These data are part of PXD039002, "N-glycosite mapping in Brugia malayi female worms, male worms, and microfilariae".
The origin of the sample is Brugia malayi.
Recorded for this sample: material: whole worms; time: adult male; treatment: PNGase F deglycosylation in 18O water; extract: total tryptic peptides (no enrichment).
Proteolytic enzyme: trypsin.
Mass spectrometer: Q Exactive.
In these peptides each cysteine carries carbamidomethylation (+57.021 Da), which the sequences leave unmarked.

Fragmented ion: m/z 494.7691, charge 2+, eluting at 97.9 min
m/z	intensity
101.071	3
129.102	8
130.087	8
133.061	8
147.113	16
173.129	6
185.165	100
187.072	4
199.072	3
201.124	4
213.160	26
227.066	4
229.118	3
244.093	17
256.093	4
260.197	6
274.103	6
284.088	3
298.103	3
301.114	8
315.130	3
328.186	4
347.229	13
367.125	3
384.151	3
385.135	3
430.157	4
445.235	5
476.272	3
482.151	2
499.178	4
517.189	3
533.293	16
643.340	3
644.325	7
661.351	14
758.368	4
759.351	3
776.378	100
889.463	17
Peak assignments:
| m/z | ion |
|---|---|
| 101.071 | imm Q |
| 129.102 | y1-H2O |
| 130.087 | y1-NH3 |
| 147.113 | y1 |
| 173.129 | internal-SI-CO |
| 185.165 | a2 |
| 187.072 | internal-GE |
| 201.124 | internal-SI |
| 213.160 | b2 |
| 229.118 | internal-ID |
| 244.093 | internal-DQ |
| 256.093 | internal-GES-H2O |
| 260.197 | y2 |
| 274.103 | internal-GES |
| 301.114 | internal-DQG |
| 315.130 | internal-QGE |
| 328.186 | b3 |
| 347.229 | y3 |
| 430.157 | internal-DQGE |
| 445.235 | y8++ |
| 476.272 | y4 |
| 533.293 | y5 |
| 643.340 | y6-H2O |
| 644.325 | y6-NH3 |
| 661.351 | y6 |
| 758.368 | y7-H2O |
| 759.351 | y7-NH3 |
| 776.378 | y7 |
| 889.463 | y8 |
Peptide: VIDQGESIK
Posterior probability: 99%
Explained intensity: 92%
Precursor neutral mass: 987.524 Da
Order not shown by the fragments: none